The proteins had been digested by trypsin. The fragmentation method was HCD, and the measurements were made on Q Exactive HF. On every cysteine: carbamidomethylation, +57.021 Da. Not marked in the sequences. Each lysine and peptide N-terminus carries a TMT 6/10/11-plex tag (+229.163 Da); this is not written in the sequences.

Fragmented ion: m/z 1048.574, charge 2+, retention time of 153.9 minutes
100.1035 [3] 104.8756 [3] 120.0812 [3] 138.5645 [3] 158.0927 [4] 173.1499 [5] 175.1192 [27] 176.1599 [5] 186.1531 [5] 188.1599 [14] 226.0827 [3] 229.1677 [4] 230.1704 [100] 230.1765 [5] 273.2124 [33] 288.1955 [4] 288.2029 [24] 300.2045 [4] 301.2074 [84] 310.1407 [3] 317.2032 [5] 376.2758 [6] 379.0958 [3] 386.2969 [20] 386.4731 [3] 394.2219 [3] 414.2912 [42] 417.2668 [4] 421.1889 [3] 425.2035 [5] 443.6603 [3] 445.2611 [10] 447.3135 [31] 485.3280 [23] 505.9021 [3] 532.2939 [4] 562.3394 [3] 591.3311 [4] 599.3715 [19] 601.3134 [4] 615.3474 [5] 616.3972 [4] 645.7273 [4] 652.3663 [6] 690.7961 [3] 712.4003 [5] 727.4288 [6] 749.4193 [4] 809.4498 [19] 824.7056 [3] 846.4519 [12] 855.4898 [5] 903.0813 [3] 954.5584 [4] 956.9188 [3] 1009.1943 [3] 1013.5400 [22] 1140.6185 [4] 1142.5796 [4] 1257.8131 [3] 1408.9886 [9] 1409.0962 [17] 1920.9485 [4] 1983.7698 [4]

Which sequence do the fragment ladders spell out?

The precursor ion (m/z 1048.574, charge 2+) has a neutral mass of 2095.133 Da.

y series from the C-terminal end, starting value H2O + H+ (19.018):
y1 175.1192: +156.1014 = R
y2 288.2029: +113.0837 = L/I
y? 615.3474: +327.1445 = an unread stretch
y? 712.4003: +97.0529 = P
y? 809.4498: +97.0495 = P
y? 1013.5400: +204.0902 = maybe F + G; order not shown
y? 1142.5796: +129.0396 = E
Gap between the last y ion and the whole peptide (MH+): 953.56 = an unread stretch

Reading from the N-terminal end, the b series starts at a proton (1.007):
b1 301.2074: +300.2001 = A with the terminal +229.16
b2 414.2912: +113.0838 = L/I
b3 485.3280: +71.0368 = A
b4 599.3715: +114.0435 = N
b5 727.4288: +128.0573 = Q
b6 855.4898: +128.0610 = Q
b7 954.5584: +99.0686 = V
b? 1140.6185: +186.0601 = maybe W, or A + D, or E + G; order not shown

Between the cleavages of b 1140.6185 and y 1013.5400, by the precursor mass: 57.01 = G
Between the cleavages of b 1140.6185 and y 809.4498, by the precursor mass: 147.08 = F

Putting the steps together: ALANQQVEGFPP[gap 327.1445]LR. This is not a full sequence. I and L are not distinguished.

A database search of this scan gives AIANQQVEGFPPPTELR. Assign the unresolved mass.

PTE accounts for the 327.1445 gap (calc. 327.143).
Calculated mass 2095.126 Da; observed 2095.133 Da.

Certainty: 99%
Marked peaks: 120.0812 [imm(F)], 158.0927 [y1-NH3], 175.1192 [y1], 230.1704 [intact tag], 273.2124 [a1], 288.2029 [y2], 301.2074 [b1], 386.2969 [a2], 414.2912 [b2], 425.2035 [int(PPTE)], 485.3280 [b3], 599.3715 [b4], 615.3474 [y5], 712.4003 [y6], 727.4288 [b5], 809.4498 [y7], 855.4898 [b6], 954.5584 [b7], 1013.5400 [y9], 1140.6185 [b9], 1142.5796 [y10]